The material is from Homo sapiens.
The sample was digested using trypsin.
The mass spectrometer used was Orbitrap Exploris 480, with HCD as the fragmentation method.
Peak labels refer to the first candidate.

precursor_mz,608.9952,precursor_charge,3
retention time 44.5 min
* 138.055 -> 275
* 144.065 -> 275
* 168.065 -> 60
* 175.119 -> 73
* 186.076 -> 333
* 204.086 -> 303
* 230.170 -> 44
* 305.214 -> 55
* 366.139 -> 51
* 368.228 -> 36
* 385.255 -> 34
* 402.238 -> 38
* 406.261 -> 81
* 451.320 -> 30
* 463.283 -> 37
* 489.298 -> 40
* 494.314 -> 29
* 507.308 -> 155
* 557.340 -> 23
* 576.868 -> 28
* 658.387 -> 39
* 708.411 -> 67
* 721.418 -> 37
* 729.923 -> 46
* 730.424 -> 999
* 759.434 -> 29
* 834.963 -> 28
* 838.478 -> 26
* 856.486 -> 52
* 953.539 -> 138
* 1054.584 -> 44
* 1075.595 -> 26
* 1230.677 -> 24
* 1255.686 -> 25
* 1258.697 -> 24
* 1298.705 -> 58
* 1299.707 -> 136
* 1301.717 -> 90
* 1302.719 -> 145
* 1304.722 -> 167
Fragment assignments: y(1)+ (175.119) | y(3)+ (385.255) | y(5)+ (557.340) | y(6)+ (658.387) | y(7)+ (759.434) | y(8)+ (856.486) | y(9)+ (953.539) | y(10)+ (1054.584) | b(1)+ (406.261) | b(2)+ (507.308) | b(8)+ (1075.595) | y(3)-NH3+ (368.228) | y(8)-H2O+ (838.478) | b(2)-H2O+ (489.298) | HexNAc fragment (138.055) | HexNAc fragment (144.065) | HexNAc-2H2O (168.065) | HexNAc-H2O (186.076) | HexNAc (204.086) | HexHexNAc (366.139) | Y0++ (730.424) | intact tag (305.214)
ID: [TMTpro]-TTPPTTATPIR + O-linked sugar of composition HexNAc1Hex1 (+365.132 Da) (site open) (90%)